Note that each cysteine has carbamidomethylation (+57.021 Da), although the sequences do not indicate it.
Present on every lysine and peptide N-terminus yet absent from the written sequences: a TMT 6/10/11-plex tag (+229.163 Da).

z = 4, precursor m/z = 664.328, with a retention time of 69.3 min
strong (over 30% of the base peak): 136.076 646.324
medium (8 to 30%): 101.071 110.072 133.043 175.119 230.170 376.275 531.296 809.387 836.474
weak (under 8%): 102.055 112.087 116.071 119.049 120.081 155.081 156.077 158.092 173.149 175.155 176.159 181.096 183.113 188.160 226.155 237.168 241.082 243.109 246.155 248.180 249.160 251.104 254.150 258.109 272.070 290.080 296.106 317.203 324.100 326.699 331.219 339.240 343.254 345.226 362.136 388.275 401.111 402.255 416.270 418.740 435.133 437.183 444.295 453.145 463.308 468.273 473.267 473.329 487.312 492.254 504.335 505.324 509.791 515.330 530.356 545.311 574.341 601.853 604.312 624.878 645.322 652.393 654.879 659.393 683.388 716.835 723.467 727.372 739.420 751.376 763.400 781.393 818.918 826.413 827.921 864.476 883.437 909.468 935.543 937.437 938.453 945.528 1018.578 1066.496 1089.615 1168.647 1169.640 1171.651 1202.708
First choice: SVDNYQECYLAM[+15.9949]VPSHAVVAR (firm, 99%)
Formula: C112[13C]4H181N30[15N]O36S2
Calculated monoisotopic mass: 2653.2831 Da
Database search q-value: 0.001
Organism: Bos taurus
Order not shown by the fragments: N4-M12
Fragment matches:
  101.071 immonium Q
  102.055 immonium E
  110.072 immonium H
  112.087 immonium R-NH3
  133.043 immonium C(cam)
  136.076 immonium Y
  158.092 y1-NH3
  175.119 y1
  230.170 tag ion
  246.155 y2
  317.203 b1
  326.699 y6^2+
  345.226 y3
  388.275 a2
  416.270 b2
  418.740 y8^2+
  435.133 internal ECY-H2O
  437.183 internal CYL
  444.295 y4
  453.145 internal ECY
  468.273 y9^2+
  492.254 internal PSHAV
  515.330 y5
  531.296 b3
  652.393 y6
  739.420 y7
  836.474 y8
  935.543 y9
  1018.578 y10-CH4SO
  1089.615 y11-CH4SO
  1202.708 y12-CH4SO

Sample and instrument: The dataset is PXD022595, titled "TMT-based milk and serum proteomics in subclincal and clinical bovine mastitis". The sample originates from Bos taurus. enzyme=trypsin. Mass spectrometer used: Q Exactive.